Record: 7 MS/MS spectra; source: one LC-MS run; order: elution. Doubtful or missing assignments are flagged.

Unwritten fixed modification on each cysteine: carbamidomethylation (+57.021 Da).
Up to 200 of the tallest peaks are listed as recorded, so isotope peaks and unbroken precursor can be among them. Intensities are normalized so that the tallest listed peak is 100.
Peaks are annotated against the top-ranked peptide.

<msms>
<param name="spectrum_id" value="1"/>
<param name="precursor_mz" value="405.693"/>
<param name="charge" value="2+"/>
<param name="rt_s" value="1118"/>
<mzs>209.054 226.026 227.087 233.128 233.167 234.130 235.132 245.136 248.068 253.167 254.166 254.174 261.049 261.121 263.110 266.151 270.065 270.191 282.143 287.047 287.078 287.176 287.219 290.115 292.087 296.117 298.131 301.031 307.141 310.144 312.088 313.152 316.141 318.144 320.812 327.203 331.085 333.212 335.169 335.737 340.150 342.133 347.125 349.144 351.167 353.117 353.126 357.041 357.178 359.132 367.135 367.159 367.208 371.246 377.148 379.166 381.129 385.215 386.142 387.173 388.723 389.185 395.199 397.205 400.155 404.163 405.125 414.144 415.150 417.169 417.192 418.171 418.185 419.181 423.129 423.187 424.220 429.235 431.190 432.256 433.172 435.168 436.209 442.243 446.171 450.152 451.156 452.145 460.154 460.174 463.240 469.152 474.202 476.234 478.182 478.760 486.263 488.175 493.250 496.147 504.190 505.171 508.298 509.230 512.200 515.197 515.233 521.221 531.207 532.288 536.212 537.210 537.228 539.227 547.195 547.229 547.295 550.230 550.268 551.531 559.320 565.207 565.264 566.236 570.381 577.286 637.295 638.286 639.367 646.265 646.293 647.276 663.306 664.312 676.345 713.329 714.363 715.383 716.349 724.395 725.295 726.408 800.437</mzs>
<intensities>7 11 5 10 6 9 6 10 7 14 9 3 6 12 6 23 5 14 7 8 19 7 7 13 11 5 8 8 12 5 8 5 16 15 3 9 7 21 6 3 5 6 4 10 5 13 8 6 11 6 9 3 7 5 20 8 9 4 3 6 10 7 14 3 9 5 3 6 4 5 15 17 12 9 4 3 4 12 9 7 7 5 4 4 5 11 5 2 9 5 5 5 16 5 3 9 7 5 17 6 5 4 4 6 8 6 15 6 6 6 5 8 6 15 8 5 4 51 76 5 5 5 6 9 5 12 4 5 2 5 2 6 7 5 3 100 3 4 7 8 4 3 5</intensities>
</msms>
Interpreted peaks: 333.212 y3 +SVK | 493.250 y4 +C | 550.268 y5 +G | 713.329 y6 +Y | 261.121 b2 +PY | 318.144 b3 +G | 478.182 b4 +C | 565.207 b5 +S | 547.195 b5-H2O | 646.265 b6-H2O | 233.128 a2 | 537.210 a5 | 404.163 internal GCSV
Rank 1: PYGCSVK (fairly high)
Elemental formula: C35H55N9O11S
Theoretical neutral mass: 809.3742 Da
Bond coverage: 5 of 6
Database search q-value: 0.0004

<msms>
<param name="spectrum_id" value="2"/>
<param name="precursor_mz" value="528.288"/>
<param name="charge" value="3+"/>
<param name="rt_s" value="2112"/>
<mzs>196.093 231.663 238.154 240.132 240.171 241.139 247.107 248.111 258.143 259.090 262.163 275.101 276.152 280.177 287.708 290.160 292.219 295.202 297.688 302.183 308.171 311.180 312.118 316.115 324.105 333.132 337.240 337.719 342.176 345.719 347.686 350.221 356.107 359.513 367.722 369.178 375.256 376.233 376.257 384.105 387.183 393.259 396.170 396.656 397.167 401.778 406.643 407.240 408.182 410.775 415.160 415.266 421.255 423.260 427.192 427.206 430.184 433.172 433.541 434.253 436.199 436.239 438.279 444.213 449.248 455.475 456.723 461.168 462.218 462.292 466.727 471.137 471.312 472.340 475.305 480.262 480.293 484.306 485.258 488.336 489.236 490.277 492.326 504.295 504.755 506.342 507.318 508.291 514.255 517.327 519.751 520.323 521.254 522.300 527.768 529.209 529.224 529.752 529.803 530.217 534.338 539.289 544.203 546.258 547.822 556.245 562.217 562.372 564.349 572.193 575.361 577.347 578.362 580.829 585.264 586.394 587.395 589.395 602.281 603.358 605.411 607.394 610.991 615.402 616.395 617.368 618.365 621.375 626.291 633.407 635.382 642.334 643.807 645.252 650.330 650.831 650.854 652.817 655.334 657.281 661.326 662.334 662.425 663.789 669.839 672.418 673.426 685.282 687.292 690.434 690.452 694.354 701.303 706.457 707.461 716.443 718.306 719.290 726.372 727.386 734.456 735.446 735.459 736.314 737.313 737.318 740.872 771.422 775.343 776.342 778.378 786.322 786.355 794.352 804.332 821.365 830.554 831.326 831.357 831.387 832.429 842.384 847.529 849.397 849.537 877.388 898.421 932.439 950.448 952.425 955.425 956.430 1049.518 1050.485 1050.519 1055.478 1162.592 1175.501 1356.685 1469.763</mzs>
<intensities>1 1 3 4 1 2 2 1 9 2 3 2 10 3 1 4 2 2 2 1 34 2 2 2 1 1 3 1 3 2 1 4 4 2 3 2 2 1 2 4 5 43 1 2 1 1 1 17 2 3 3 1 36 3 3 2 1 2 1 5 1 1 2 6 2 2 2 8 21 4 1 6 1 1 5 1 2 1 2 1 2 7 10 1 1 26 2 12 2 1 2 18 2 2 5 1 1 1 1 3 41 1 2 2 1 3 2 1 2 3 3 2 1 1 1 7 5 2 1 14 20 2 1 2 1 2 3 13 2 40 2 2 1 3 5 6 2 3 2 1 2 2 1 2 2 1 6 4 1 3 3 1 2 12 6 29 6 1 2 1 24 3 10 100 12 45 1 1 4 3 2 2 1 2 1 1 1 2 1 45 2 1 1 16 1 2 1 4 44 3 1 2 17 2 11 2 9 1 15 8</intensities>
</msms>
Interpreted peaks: 276.152 y2 +EK | 462.218 y4 +GE | 736.314 y6 +Q[Ammonia-loss]Y | 849.397 y7 +L | 950.448 y8 +T | 1049.518 y9 +V | 1162.592 y10 +L | 650.330 y11++ +H | 1356.685 y12 +G | 1469.763 y13 +L | 421.255 b4 | 534.338 b5 +L | 633.407 b6 +V | 734.456 b7 +T | 847.529 b8 +L | 258.143 y2-H2O | 387.183 y3-H2O | 444.213 y4-H2O | 718.306 y6-H2O | 719.290 y6-NH3 | 831.387 y7-H2O | 932.439 y8-H2O | 466.727 y8-H2O++ | 669.839 y12-H2O++ | 726.372 y13-H2O++ | 615.402 b6-H2O | 716.443 b7-H2O | 415.266 b8-H2O++ | 580.829 b11-H2O++ | 393.259 a4 | 506.342 a5 | 605.411 a6 | 706.457 a7 | 247.107 internal Q[Ammonia-loss]Y-CO | 259.090 internal EE | 275.101 internal Q[Ammonia-loss]Y | 308.171 internal LGH | 316.115 internal GEE | 407.240 internal GHLV | 461.168 internal Q[Ammonia-loss]YGE | 489.236 internal TLQ[Ammonia-loss]Y | 650.831 y11++ iso1 | 707.461 a7 iso1 | 735.459 b7 iso1 | 737.313 y6 iso1 | 737.318 y6 iso1 | 1050.519 y9 iso1
Rank 1: LLGHLVTLQ[Ammonia-loss]YGEEK (medium)

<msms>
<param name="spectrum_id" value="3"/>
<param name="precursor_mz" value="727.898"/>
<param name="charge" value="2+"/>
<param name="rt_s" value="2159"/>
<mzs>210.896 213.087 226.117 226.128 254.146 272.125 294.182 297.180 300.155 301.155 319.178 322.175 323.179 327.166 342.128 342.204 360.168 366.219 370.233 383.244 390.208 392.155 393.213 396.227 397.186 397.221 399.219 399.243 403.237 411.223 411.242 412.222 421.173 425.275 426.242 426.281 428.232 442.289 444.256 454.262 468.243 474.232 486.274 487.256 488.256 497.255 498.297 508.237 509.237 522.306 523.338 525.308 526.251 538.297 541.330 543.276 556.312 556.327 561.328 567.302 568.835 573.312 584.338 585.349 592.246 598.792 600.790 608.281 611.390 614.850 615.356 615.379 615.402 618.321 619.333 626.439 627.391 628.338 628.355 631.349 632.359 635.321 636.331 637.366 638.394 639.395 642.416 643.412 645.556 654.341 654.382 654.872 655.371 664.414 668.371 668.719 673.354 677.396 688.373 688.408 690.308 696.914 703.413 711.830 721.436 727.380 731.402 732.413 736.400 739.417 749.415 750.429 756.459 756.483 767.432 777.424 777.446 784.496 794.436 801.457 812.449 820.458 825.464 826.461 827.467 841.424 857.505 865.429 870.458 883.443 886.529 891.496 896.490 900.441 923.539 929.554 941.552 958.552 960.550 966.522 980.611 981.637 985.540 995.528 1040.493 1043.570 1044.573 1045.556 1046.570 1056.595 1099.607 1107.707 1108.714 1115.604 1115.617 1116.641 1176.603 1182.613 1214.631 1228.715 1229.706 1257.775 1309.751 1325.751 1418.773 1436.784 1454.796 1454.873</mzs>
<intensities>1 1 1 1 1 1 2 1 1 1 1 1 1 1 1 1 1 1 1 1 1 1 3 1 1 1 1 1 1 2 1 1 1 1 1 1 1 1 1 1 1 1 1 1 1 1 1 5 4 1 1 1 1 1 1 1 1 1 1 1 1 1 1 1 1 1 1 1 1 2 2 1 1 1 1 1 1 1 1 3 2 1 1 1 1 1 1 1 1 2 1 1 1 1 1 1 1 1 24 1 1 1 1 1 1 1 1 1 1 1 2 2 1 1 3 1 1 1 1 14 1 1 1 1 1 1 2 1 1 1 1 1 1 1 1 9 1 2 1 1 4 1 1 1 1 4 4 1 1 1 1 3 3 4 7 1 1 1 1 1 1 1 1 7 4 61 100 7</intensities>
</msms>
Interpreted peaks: 390.208 y4 | 631.349 y7 +AAV | 688.373 y8 +G | 801.457 y9 +L | 929.554 y10 +K | 1044.573 y11 +D | 1115.617 y12 +A | 1228.715 y13 +L | 614.850 y13++ | 1325.751 y14 +P | 411.223 b4 | 526.251 b5 +D | 654.341 b6 +K | 767.432 b7 +L | 966.522 b10 +GAA | 654.382 y14-H2O++ | 654.872 y14-NH3++ | 322.175 b3-H2O | 393.213 b4-H2O | 508.237 b5-H2O | 749.415 b7-H2O | 1454.796 p | 300.155 internal LAD | 615.356 y13++ iso1 | 655.371 y14-NH3++ iso1
Rank 1: EPLADKLGAAVGASR (high)
Elemental formula: C62H107N19O21
Theoretical neutral mass: 1453.7889 Da
Bond coverage: 10 of 14
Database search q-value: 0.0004

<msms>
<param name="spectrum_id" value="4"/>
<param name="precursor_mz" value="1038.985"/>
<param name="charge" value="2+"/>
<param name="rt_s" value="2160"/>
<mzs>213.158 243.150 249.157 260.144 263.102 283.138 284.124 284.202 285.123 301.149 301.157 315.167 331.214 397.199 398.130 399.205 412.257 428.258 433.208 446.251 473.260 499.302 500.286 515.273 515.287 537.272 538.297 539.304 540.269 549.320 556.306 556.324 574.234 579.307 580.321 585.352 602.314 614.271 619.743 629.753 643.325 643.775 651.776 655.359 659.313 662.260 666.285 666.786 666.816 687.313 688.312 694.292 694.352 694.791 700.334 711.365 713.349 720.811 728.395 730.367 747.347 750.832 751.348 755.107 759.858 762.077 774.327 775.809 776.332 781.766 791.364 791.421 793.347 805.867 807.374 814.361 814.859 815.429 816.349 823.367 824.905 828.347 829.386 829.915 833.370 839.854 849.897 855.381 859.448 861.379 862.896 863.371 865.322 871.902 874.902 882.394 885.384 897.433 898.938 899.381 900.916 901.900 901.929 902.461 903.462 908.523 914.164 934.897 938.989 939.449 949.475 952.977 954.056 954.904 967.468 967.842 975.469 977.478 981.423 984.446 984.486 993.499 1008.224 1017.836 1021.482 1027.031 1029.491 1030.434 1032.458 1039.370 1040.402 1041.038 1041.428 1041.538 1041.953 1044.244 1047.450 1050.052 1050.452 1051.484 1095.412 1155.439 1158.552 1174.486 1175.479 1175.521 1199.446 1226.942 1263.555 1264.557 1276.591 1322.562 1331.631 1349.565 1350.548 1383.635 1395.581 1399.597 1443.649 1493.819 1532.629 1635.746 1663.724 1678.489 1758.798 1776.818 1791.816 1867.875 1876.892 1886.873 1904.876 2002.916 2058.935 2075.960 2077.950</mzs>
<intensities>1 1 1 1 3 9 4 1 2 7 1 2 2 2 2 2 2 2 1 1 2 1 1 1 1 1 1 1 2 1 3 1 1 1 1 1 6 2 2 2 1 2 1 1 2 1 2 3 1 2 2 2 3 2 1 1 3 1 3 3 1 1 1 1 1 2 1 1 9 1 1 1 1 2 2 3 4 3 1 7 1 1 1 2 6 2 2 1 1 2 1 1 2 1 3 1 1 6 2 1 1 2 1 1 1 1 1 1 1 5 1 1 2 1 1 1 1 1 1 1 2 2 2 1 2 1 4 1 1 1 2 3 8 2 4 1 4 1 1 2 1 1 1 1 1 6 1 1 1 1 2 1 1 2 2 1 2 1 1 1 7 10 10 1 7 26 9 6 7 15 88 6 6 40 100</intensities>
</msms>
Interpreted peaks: 301.149 y3 +QPG | 728.395 y8 | 815.429 y9 +S | 902.461 y10 +S | 900.916 y18++ | 774.327 b7 | 861.379 b8 +S | 1047.450 b9 +W | 1175.521 b10 +Q | 1349.565 b12 +SS | 1663.724 b16 | 1776.818 b17 +L | 1904.876 b18 +Q | 283.138 y3-H2O | 284.124 y3-NH3 | 711.365 y8-NH3 | 666.285 b12-H2O++ | 666.786 b12-NH3++ | 1532.629 b15-H2O | 823.367 b16-H2O++ | 1758.798 b17-H2O | 1886.873 b18-H2O | 249.157 a2 | 1635.746 a16 | 1876.892 a18 | 315.167 internal GSGL | 412.257 internal GLLQ | 903.462 y10 iso1
Rank 1: YLTGSDHSWQSSGSGLLQPG (fairly high)
Elemental formula: C90H133N25O32
Theoretical neutral mass: 2075.9548 Da
Bond coverage: 10 of 19
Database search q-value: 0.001

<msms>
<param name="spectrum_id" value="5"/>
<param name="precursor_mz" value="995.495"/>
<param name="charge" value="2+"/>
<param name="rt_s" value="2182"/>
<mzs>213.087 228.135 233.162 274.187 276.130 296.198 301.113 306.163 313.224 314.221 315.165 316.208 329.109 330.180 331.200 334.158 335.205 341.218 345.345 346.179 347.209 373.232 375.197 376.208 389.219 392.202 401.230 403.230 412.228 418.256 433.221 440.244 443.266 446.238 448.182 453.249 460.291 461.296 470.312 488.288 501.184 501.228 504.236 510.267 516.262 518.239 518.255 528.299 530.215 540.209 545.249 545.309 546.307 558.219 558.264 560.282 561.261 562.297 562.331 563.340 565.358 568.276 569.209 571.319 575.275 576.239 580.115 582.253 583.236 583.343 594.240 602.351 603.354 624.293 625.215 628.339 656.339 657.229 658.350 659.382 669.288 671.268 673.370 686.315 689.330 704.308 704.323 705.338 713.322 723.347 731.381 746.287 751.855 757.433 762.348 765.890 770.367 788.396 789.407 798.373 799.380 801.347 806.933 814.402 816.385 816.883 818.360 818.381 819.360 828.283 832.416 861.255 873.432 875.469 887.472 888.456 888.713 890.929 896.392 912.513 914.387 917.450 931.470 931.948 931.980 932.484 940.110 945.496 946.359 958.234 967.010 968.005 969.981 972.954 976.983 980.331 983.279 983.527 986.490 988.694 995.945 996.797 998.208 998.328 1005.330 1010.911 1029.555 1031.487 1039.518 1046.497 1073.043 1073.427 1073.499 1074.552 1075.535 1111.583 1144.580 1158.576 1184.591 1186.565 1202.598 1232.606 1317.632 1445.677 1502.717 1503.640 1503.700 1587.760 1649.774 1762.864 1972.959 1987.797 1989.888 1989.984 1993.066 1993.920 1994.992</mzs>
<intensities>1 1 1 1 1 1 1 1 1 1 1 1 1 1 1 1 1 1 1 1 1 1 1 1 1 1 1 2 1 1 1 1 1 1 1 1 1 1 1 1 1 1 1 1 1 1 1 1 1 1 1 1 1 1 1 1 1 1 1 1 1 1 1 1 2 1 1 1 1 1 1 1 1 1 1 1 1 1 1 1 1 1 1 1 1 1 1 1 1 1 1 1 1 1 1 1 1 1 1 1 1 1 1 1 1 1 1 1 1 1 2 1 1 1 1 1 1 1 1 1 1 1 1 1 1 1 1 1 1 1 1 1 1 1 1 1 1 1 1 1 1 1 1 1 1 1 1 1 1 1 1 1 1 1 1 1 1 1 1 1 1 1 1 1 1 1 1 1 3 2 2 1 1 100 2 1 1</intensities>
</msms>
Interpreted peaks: 274.187 y2 +VR | 403.230 y3 +E | 518.255 y4 +D | 575.275 y5 +G | 704.323 y6 +E | 832.416 y7 +K | 945.496 y8 +I | 1074.552 y9 +E | 1202.598 y10 +Q | 1317.632 y11 +D | 1445.677 y12 +Q | 723.347 y12++ | 1502.717 y13 +G | 751.855 y13++ | 1649.774 y14 +F | 1762.864 y15 +I | 931.470 y16++ +V | 228.135 b3 +GAV | 341.218 b4 +I | 488.288 b5 +F | 545.309 b6 +G | 673.370 b7 +Q | 788.396 b8 +D | 1158.576 b11 +QEI | 1587.760 b15 | 501.228 y4-NH3 | 686.315 y6-H2O | 814.402 y7-H2O | 1184.591 y10-H2O | 816.385 y14-H2O++ | 816.883 y14-NH3++ | 656.339 b7-NH3 | 313.224 a4 | 460.291 a5 | 986.490 p-H2O++ | 1989.984 p | 461.296 a5 iso1 | 931.980 y16++ iso1
Rank 1: GAVIFGQDQEIKEGDEVR (fairly high)
Elemental formula: C85H136N24O31
Theoretical neutral mass: 1988.9803 Da
Bond coverage: 15 of 17
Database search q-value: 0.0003

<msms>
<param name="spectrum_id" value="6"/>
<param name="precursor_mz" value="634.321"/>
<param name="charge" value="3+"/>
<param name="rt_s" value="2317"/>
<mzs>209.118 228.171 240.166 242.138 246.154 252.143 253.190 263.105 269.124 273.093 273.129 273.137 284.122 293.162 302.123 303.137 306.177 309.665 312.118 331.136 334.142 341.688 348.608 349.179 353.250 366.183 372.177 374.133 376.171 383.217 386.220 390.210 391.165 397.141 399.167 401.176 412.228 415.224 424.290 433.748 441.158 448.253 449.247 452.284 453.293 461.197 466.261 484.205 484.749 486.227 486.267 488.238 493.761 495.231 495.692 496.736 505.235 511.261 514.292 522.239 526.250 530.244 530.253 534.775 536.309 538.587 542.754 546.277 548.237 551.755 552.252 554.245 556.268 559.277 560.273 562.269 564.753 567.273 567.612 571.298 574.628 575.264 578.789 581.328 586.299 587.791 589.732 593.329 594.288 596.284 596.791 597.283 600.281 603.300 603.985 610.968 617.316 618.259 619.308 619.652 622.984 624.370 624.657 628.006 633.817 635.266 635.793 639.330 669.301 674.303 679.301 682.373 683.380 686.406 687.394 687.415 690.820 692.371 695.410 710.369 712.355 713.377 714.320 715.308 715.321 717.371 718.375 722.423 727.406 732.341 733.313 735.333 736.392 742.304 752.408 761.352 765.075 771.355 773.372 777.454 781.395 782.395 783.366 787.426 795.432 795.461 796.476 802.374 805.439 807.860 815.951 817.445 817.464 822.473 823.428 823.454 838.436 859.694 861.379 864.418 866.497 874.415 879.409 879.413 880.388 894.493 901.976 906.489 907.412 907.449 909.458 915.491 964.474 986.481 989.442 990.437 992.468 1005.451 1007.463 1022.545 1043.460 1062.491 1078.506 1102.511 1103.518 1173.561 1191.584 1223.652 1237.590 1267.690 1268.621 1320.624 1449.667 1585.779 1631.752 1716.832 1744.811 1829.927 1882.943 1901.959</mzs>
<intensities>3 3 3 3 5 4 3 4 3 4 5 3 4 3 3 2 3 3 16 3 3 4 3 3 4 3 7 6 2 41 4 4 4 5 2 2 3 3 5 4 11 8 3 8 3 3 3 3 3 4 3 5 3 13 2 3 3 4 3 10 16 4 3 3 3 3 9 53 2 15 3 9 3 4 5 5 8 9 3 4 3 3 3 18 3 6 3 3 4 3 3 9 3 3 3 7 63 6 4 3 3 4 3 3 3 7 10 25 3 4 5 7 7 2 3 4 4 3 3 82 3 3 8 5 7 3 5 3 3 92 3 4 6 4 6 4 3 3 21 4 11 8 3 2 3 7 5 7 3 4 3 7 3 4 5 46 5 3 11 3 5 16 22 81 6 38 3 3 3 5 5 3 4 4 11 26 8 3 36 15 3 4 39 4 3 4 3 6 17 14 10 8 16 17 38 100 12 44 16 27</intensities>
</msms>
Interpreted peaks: 246.154 y2 +AR | 383.217 y3 +H | 546.277 y4 +Y | 617.316 y5 +A | 732.341 y6 +D | 879.413 y7 +F | 1007.463 y8 +Q | 1078.506 y9 +A | 1191.584 y10 +I | 1320.624 y11 +E | 1449.667 y12 +E | 802.374 y14++ +T[Dehydrated]A | 1716.832 y15 +L | 1829.927 y16 +L | 452.284 b5 | 581.328 b6 +E | 710.369 b7 +E | 823.454 b8 +I | 894.493 b9 +A | 1022.545 b10 +Q | 366.183 y3-NH3 | 600.281 y5-NH3 | 714.320 y6-H2O | 715.308 y6-NH3 | 989.442 y8-H2O | 990.437 y8-NH3 | 495.231 y8-H2O++ | 1173.561 y10-H2O | 587.791 y10-NH3++ | 692.371 b7-H2O | 805.439 b8-H2O | 424.290 a5 | 682.373 a7 | 795.461 a8 | 866.497 a9 | 284.122 internal T[Dehydrated]AE | 372.177 internal EEI | 715.321 y6-H2O iso1
Rank 1: ALLT[Dehydrated]AEEIAQFDAYHAR (medium); else ALLTAE[Dehydrated]EIAQFDAYHAR (very low)

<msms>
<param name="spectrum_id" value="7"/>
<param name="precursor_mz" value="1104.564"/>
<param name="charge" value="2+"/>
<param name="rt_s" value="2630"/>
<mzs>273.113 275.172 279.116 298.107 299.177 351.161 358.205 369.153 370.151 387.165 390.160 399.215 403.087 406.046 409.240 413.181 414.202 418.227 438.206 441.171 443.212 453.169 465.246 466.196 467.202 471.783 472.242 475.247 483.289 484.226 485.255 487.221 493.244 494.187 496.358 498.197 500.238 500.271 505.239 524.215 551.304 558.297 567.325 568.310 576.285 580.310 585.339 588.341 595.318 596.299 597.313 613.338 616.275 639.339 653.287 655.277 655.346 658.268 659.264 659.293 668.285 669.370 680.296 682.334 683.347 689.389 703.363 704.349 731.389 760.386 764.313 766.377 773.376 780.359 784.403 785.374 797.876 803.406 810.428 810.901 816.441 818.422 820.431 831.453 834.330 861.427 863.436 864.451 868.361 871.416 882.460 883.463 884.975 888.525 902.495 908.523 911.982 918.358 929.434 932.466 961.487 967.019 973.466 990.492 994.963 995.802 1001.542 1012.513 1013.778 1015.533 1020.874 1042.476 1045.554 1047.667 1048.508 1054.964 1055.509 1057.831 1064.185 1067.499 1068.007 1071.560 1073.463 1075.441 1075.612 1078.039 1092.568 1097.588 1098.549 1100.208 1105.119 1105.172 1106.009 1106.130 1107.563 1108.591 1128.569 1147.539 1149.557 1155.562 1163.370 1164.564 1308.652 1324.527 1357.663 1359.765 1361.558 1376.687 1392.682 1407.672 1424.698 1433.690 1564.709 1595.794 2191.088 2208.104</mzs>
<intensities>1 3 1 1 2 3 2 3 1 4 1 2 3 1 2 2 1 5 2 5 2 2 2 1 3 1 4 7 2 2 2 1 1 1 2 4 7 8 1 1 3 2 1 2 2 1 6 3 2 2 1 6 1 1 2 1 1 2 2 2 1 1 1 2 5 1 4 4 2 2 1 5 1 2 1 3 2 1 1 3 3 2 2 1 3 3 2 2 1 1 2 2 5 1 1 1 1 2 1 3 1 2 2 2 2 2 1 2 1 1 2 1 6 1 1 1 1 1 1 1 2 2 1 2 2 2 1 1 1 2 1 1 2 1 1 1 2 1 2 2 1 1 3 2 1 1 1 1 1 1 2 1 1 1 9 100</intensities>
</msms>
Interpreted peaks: 275.172 y2 +QK | 475.247 y4 +AE | 588.341 y5 +I | 703.363 y6 +N[Deamidated] | 816.441 y7 +I | 1308.652 y11 | 704.349 y12++ +V | 1595.794 y14 +ST | 387.165 b4 | 500.238 b5 +L | 613.338 b6 +I | 1001.542 b10 | 1392.682 b13 +NNY | 961.487 y8-H2O | 902.495 y16-H2O++ | 369.153 b4-H2O | 595.318 b6-H2O | 596.299 b6-NH3 | 683.347 b7-NH3 | 882.460 b9-H2O | 1098.549 b11-NH3 | 585.339 a6 | 2208.104 p | 883.463 b9-H2O iso1
Rank 1: NASNLISTVTNNYIN[Deamidated]IAEQK (fairly high)
Elemental formula: C94H154N26O35
Theoretical neutral mass: 2207.1070 Da
Bond coverage: 11 of 19
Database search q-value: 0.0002

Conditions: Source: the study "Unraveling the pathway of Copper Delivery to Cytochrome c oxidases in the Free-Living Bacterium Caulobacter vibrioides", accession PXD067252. Taxon: Caulobacter vibrioides NA1000. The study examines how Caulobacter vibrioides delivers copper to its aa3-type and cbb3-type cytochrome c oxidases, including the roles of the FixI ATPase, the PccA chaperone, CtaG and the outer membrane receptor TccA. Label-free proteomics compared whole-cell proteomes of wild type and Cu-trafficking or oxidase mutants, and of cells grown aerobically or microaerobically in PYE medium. The sample: strain: NA1000; material: whole cells. Digestion was done with trypsin. Instrument | timsTOF Pro.